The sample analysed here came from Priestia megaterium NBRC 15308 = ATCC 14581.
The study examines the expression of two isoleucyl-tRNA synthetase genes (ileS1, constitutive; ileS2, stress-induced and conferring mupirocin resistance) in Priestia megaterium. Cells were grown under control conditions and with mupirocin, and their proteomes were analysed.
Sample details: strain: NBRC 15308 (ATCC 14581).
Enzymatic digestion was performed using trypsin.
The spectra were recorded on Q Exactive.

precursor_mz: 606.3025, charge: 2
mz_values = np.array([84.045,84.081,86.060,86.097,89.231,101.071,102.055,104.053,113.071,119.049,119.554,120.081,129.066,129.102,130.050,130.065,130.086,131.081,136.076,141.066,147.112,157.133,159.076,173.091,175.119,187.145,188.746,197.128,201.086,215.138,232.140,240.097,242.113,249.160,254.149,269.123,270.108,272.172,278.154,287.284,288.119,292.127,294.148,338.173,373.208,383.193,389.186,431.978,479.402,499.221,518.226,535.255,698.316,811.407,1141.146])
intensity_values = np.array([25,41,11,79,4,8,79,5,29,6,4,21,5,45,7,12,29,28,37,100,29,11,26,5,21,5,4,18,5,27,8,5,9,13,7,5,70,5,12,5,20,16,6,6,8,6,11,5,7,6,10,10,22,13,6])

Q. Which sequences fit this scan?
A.
  GTEILYQEMK (prob. 0.99)

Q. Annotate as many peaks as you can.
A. 141.07 b2-H2O, 102.06 E immonium, 86.10 L/I immonium, 270.11 b3-H2O, 129.10 y1-H2O, 84.08 K-NH3 immonium, 136.08 Y immonium, 130.09 y1-NH3, 147.11 y1, 131.08 a2, 159.08 b2, 84.05 E-H2O immonium, 698.32 y5, 288.12 b3, 292.13 internal YQ, 811.41 y6, 278.15 y2, 389.19 y3-H2O, 535.26 y4, 518.23 y4-NH3, 101.07 Q immonium, 383.19 b4-H2O, 104.05 M immonium

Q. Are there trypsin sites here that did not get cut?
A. No, none.

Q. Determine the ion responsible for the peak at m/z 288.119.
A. At m/z 288.119: b3, corresponding to the first 3 residues (GTE), charge 1+.

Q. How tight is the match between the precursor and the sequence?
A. The computed m/z is 606.3025; the error is therefore +0.1 ppm.

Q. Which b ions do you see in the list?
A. b2 and b3.